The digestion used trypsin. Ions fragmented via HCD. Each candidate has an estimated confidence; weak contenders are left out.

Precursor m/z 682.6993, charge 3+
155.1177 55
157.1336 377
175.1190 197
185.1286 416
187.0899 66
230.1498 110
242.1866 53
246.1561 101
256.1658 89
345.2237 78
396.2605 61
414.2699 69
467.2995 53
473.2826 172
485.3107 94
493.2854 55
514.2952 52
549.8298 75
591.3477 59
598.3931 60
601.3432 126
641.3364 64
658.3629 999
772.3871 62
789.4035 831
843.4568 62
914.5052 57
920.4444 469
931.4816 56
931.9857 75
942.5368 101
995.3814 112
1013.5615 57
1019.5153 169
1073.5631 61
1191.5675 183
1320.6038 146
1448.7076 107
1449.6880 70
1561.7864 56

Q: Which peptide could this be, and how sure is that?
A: IAATKLKEGDVMMGQQVAR
Reliability: very strong, 99%

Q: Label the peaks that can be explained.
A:
a2: 157.1336
y1: 175.1190
b2: 185.1286
TK internal: 230.1498
KL internal: 242.1866
y2: 246.1561
b3: 256.1658
y3: 345.2237
ATKL internal: 414.2699
b5-H2O: 467.2995
y4: 473.2826
b5: 485.3107
b10 2+: 514.2952
b6: 598.3931
y5: 601.3432
y6-NH3: 641.3364
y6: 658.3629
y7: 789.4035
y8: 920.4444
y17 2+: 931.4816
y17 2+ M+1: 931.9857
y9: 1019.5153
y11: 1191.5675
y12: 1320.6038
y13: 1448.7076
y14: 1561.7864

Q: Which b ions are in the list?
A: b2, b3, b5, b6 and b10.